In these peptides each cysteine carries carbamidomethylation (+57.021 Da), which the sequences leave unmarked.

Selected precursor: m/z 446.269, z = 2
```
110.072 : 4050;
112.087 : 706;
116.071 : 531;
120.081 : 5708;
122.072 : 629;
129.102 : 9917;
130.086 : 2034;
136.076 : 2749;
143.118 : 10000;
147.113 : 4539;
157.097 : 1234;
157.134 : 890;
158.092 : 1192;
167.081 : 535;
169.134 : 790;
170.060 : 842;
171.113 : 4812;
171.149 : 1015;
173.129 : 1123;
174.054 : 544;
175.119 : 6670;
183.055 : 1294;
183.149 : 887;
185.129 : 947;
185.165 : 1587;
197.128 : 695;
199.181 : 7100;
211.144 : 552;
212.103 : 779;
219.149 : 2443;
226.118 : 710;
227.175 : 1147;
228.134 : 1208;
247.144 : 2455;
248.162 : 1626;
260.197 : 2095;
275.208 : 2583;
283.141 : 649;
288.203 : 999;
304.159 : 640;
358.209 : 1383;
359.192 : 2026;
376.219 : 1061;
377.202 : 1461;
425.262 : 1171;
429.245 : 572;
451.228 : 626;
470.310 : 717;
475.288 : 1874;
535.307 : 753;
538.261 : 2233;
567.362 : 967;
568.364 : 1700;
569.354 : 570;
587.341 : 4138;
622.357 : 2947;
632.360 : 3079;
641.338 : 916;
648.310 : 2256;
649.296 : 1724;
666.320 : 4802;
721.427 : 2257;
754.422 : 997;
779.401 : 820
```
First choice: AVVFVQTK
Assignment confidence: 99%
Share of listed intensity explained: 38%
Backbone bonds with an ion: 6 of 7
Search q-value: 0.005
Order taken from the database: A1-V2
Fragment annotation: 120.081 = F immonium; 129.102 = y1-H2O+; 130.086 = y1-NH3+; 143.118 = a2+; 147.113 = y1+; 171.113 = b2+; 248.162 = y2+; 358.209 = y3-H2O+; 359.192 = y3-NH3+; 376.219 = y3+; 475.288 = y4+; 622.357 = y5+; 721.427 = y6+

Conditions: Species in the dataset: Spodoptera frugiperda and Trichoplusia ni. Sample conditions: strain: Sf21; material: cells; extract: tryptic peptides, high pH reversed-phase prefractionated; method: MaxQuant Andromeda peak list, HCD FTMS. Proteins were subjected to digestion with trypsin. The peak lists were processed by MaxQuant, which moves fragments of known charge to their 1+ m/z.